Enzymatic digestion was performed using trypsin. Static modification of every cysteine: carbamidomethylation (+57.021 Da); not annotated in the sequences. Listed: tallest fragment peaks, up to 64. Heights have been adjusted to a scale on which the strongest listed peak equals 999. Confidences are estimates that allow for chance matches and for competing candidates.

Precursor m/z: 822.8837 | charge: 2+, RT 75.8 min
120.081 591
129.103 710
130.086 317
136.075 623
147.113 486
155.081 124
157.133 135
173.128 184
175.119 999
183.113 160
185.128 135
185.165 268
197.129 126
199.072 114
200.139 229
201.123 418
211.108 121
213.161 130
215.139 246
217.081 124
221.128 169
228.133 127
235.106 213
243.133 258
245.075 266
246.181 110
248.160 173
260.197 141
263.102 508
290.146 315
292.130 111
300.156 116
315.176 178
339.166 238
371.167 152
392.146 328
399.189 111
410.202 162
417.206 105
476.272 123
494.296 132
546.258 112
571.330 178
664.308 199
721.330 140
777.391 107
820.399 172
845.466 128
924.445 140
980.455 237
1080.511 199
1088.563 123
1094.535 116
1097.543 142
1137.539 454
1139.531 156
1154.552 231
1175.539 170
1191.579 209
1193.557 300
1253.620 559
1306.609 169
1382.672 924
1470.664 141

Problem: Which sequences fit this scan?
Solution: FDEVGPYVYREDR (0.99)

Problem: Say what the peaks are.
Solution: 175.119 (y1), 1382.672 (y11), 136.075 (immonium Y), 120.081 (immonium F), 1253.620 (y10), 263.102 (b2), 1137.539 (y9-NH3), 392.146 (b3), 290.146 (y2), 245.075 (DE internal), 1154.552 (y9), 235.106 (a2), 1080.511 (y8-NH3), 820.399 (y6-NH3), 410.202 (y6-H2O^2), 1097.543 (y8), 1470.664 (b12), 721.330 (y5-NH3), 217.081 (DE-CO internal), 155.081 (GP internal)